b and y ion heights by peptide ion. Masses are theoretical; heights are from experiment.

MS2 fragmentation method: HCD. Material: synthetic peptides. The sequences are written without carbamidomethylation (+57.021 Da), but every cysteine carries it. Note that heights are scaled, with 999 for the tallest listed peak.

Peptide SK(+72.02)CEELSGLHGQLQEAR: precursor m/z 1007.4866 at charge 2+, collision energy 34
175.12	341	y1+
246.16	307	y2+
288.16	637	b2+
375.20	107	y3+
469.74	69	y8++
503.26	142	y4+
598.31	58	y11++
616.34	141	y5+
654.85	85	y12++
744.40	136	y6+
801.42	884	y7+
938.48	999	y8+
1051.56	133	y9+
1108.59	541	y10+
1195.62	862	y11+
1270.57	71	b11+
1308.70	290	y12+
1437.74	251	y13+
1566.79	118	y14+

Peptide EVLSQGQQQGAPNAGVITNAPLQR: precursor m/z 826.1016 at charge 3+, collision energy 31
175.12	708	y1+
229.12	398	b2+
257.16	38	y4++
303.18	79	y2+
342.20	197	b3+
400.22	42	y7++
416.26	24	y3+
429.23	71	b4+
513.31	657	y4+
557.29	85	b5+
570.33	2	y11++
584.35	272	y5+
614.31	77	b6+
627.35	11	y12++
675.88	312	y13++
698.39	651	y6+
711.40	36	y14++
739.91	12	y15++
742.37	72	b7+
799.44	999	y7+
803.94	32	y16++
870.43	151	b8+
912.53	890	y8+
960.51	10	y19++
1011.59	80	y9+
1055.51	57	b10+
1068.62	290	y10+
1126.55	353	b11+
1139.65	140	y11+
1253.70	122	y12+
1337.64	12	b13+
1350.75	152	y13+
1408.68	52	b14+
1465.70	21	b15+
1478.81	9	y15+

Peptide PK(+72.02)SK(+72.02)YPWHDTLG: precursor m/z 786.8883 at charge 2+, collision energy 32
189.12	66	y2+
290.17	33	y3+
298.18	999	b2+
385.21	286	b3+
405.20	17	y4+
413.20	66	y7++
516.26	39	b7++
542.26	347	y5+
584.79	186	b8++
585.32	573	b4+
594.79	15	y9++
642.31	471	b9++
692.83	402	b10++
728.34	137	y6+
738.36	179	y11++
748.39	370	b5+
825.39	446	y7+
845.44	92	b6+
988.45	226	y8+
1031.52	154	b7+
1168.58	30	b8+
1188.57	66	y9+
1275.60	218	y10+
1384.65	7	b10+
1475.72	50	y11+

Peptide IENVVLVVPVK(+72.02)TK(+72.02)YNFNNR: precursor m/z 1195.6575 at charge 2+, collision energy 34
175.12	580	y1+
243.13	286	b2+
357.18	697	b3+
456.25	348	b4+
555.31	484	b5+
668.40	228	b6+
1524.78	999	y11+
1623.85	301	y12+

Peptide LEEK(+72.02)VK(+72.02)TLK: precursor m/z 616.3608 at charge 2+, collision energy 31
147.11	335	y1+
243.13	999	b2+
260.20	177	y2+
330.72	12	y5++
336.18	3	b5++
361.24	471	y3+
372.18	82	b3+
430.78	39	y6++
495.30	59	y7++
559.82	11	y8++
561.36	638	y4+
572.29	152	b4+
660.43	675	y5+
671.36	52	b5+
860.55	366	y6+
871.48	14	b6+
989.59	856	y7+
1118.63	326	y8+

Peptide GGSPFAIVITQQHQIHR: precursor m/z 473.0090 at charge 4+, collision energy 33
115.05	35	b2+
175.12	432	y1+
202.08	84	b3+
299.14	20	b4+
312.18	277	y2+
316.17	282	y7+++
345.69	77	y5++
409.72	71	y6++
425.26	251	y3+
446.20	70	b5+
473.75	126	y7++
517.24	206	b6+
524.28	999	y8++
553.32	362	y4+
572.31	89	b16+++
580.82	593	y9++
630.35	297	y10++
686.89	54	y11++
690.38	503	y5+
722.41	64	y12++
729.39	21	b8+
795.95	47	y13++
818.44	382	y6+
946.50	190	y7+
1047.54	245	y8+
1160.63	84	y9+
1259.70	29	y10+

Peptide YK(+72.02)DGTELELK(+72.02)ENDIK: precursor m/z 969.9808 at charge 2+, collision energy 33
147.11	999	y1+
260.20	413	y2+
364.19	623	b2+
375.22	588	y3+
479.21	507	b3+
489.27	291	y4+
618.31	867	y5+
818.43	442	y6+
931.51	539	y7+
1060.55	505	y8+
1173.64	279	y9+
1302.68	238	y10+
1460.75	439	y12+
1575.77	763	y13+
1792.85	284	b14+

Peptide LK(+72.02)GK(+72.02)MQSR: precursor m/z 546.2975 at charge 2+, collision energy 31
175.12	313	y1+
262.15	50	y2+
314.21	191	b2+
371.23	81	b3+
390.21	60	y3+
489.76	171	y7++
521.25	108	y4+
571.34	18	b4+
721.37	53	y5+
778.39	999	y6+
917.48	60	b7+
978.50	80	y7+

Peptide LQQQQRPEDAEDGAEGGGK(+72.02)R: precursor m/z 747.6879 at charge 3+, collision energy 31
175.12	999	y1+
242.15	507	b2+
273.65	52	y5++
338.17	107	y6++
370.21	79	b3+
489.28	29	y4+
498.27	68	b4+
504.76	40	b8++
546.30	556	y5+
562.28	125	b9++
597.80	66	b10++
675.34	562	y6+
782.43	51	b6+
783.86	29	b14++
803.40	234	y8+
808.37	259	y15++
848.38	204	b15++
872.40	81	y16++
918.43	191	y9+
936.43	10	y17++
1000.46	298	y18++
1008.52	14	b8+
1047.47	599	y10+
1064.49	124	y19++
1118.51	69	y11+
1123.55	66	b9+
1194.59	11	b10+
1233.53	27	y12+
1323.63	22	b11+
1459.63	24	y14+

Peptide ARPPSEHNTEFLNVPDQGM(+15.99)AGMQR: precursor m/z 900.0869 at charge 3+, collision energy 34
175.12	800	y1+
228.15	135	b2+
388.20	113	b7++
445.22	150	b8++
495.74	238	b9++
553.74	233	y10++
560.26	999	b10++
562.28	124	y5+
633.80	722	b11++
638.33	129	b6+
690.34	250	b12++
747.36	385	b13++
796.89	131	b14++
905.42	256	y16++
962.44	229	y17++
1106.47	732	y10+
1266.59	248	b11+
1319.58	140	y12+
1592.78	128	b14+

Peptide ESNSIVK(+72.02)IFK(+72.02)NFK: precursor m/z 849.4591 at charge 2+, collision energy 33
147.11	180	y1+
217.08	98	b2+
294.18	253	y2+
331.12	95	b3+
408.22	507	y3+
418.16	201	b4+
531.24	85	b5+
534.81	24	y7++
608.34	507	y4+
630.31	23	b6+
755.41	846	y5+
830.43	33	b7+
868.49	690	y6+
1068.61	876	y7+
1167.68	999	y8+
1280.76	152	y9+
1367.79	82	y10+
1481.84	17	y11+

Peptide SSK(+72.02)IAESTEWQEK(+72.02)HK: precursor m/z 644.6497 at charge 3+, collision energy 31
147.11	977	y1+
175.07	247	b2+
284.17	259	y2+
371.20	121	y5++
375.19	999	b3+
388.20	122	b7++
464.24	201	y6++
488.27	109	b4+
528.76	66	y7++
579.28	146	y8++
613.33	431	y4+
622.80	198	y9++
687.32	191	y10++
722.84	716	y11++
741.39	307	y5+
775.38	41	b7+
779.38	560	y12++
879.44	48	y13++
922.95	25	y14++
927.47	363	y6+
1005.47	38	b9+
1056.51	172	y7+
1157.56	19	y8+
1244.59	167	y9+
1373.63	48	y10+

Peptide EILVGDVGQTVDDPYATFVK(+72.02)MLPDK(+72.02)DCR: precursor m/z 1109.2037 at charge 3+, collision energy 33
175.12	999	y1+
243.13	329	b2+
356.22	225	b3+
911.48	131	b9+
1338.66	698	b24++
1341.65	332	b13+
1438.71	281	b14+
1438.72	281	b25++
1576.25	279	b27++
1920.92	687	b18+